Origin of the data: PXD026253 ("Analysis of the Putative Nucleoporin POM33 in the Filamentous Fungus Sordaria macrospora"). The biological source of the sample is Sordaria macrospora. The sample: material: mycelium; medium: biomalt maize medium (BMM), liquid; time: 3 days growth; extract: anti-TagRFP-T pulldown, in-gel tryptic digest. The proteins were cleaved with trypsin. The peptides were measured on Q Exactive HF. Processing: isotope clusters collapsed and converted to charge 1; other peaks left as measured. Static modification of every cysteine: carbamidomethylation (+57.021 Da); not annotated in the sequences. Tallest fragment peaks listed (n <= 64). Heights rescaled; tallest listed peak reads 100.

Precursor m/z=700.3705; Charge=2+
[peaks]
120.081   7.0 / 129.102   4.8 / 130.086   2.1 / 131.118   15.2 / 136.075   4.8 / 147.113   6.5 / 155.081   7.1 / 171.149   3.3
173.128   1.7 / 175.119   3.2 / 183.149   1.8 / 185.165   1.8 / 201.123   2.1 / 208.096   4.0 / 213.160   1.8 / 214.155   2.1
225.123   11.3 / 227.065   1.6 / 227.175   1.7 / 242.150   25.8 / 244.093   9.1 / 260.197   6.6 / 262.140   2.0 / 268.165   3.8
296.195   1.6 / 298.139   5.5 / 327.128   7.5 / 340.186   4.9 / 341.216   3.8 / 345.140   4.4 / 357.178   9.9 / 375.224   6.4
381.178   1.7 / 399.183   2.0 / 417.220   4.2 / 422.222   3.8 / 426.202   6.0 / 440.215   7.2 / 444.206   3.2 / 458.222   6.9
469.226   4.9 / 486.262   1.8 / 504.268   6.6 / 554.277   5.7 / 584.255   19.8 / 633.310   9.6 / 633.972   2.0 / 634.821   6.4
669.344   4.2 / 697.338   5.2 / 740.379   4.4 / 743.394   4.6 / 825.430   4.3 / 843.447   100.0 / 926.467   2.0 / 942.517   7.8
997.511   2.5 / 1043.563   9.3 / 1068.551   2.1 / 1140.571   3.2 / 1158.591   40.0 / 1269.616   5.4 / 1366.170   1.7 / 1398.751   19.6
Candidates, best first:
- IQDTVPLEEDLK (confident, 99%)
Modified residues: none
Bond coverage: 9 of 11
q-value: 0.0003
Matched peaks:
y1-H2O	129.102
y1-NH3	130.086
y1	147.113
int. TV-CO	173.128
int. TV	201.123
a2	214.155
b2-NH3	225.123
b2	242.150
int. QD	244.093
y2	260.197
int. QDT-H2O	327.128
int. PLE	340.186
int. QDT	345.140
b3	357.178
y3	375.224
y7 2+	422.222
b4-H2O	440.215
int. QDTV	444.206
b4	458.222
int. PLEE	469.226
y4-H2O	486.262
y4	504.268
int. PLEED	584.255
y5	633.310
y11-H2O 2+	634.821
int. PLEEDL	697.338
y7-H2O	825.430
y7	843.447
y8	942.517
y9	1043.563
y10-H2O	1140.571
y10	1158.591
y11-NH3	1269.616